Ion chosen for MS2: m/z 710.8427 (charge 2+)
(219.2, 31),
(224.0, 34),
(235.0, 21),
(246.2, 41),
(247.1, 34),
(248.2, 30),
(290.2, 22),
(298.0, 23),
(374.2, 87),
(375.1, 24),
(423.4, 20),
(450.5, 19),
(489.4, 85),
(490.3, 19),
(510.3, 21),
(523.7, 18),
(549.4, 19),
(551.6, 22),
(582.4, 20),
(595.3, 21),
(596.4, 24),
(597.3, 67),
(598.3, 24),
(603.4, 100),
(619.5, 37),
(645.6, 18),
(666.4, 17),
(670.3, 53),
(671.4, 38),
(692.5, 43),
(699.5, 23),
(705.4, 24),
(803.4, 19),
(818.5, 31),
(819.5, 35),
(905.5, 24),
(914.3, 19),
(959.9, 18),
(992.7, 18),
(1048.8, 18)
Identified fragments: 603.4: b(5) | 374.2: y(3) | 489.4: y(4) | 246.2: y(2) | 818.5: y(7) | 219.2: a(2) | 375.1: y(3) M+1 | 705.4: y(6) | 699.5: b(6)-NH3 | 803.4: b(7)
Best hit: M[Oxidation]VDQLISEDQAR (0.99)
PTMs: oxidation on M1
Molecular formula: C57H97N17O23S
Share of listed intensity explained: 37%
Cleavages seen: 6 of 11
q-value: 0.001
From protein: Ciliary microtubule inner protein 4 (Cimip4, Q9D9J2)
Residues: 142-153
Taxon: Mus musculus
Observed mass: 1419.671 Da
Order not shown by the fragments: M1-L5, A11-R12

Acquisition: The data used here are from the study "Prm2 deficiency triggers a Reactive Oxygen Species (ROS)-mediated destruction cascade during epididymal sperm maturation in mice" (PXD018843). Species sampled: Mus musculus. Protease for the digest: trypsin. The measurements used LTQ Orbitrap Elite as the mass spectrometer and CID for fragmentation. Fragment tolerance: 0.5 m/z.